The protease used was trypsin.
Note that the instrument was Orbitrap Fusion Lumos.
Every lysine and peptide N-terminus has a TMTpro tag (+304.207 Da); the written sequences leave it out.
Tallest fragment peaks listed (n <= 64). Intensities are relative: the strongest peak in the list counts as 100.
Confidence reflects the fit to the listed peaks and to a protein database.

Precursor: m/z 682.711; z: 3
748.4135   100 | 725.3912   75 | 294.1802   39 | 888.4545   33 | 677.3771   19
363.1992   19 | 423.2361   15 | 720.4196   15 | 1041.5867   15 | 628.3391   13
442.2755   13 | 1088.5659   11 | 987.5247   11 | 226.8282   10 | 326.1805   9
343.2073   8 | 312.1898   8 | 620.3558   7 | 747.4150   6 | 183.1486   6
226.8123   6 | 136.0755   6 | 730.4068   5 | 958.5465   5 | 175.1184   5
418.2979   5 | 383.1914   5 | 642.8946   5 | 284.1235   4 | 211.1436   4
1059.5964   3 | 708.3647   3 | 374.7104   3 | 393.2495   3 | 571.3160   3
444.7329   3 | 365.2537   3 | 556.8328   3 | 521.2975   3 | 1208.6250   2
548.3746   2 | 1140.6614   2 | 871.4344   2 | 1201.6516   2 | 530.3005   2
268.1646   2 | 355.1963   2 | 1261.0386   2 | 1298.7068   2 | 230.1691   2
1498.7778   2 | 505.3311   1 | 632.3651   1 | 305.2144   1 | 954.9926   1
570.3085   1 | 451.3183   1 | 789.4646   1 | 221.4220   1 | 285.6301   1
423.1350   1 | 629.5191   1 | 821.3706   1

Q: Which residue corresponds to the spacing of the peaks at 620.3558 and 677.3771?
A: The interval measures 57.0213 and matches glycine (G), residue mass 57.0215.

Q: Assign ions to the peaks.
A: 175.1184 [y1] | 343.2073 [y3] | 442.2755 [y4] | 571.3160 [y5] | 628.3391 [y6] | 725.3912 [y7] | 363.1992 [y7^2] | 888.4545 [y8] | 444.7329 [y8^2] | 987.5247 [y9] | 1088.5659 [y10] | 1201.6516 [y11] | 1298.7068 [y12] | 418.2979 [b1] | 505.3311 [b2] | 620.3558 [b3] | 677.3771 [b4] | 748.4135 [b5] | 958.5465 [b7] | 1059.5964 [b8] | 326.1805 [y3-17] | 708.3647 [y7-17] | 871.4344 [y8-17] | 730.4068 [b5-18] | 1041.5867 [b8-18] | 1140.6614 [b9-18] | 720.4196 [a5] | 183.1486 [int. PL-28] | 211.1436 [int. PL] | 268.1646 [int. VPA] | 284.1235 [int. PGE] | 294.1802 [int. PLT-18] | 312.1898 [int. PLT] | 383.1914 [int. PGEV] | 136.0755 [Imm-Y] | 305.2144 [whole tag]

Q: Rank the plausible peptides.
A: LSDGAPLTVYPGEVPAR, 99%

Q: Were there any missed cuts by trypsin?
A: The peptide contains none.

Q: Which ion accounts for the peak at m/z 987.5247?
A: The ion y9 accounts for m/z 987.5247: the last 9 residues (VYPGEVPAR), charge 1+.

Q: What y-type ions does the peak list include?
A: y1, y3, y4, y5, y6, y7, y8, y9, y10, y11 and y12.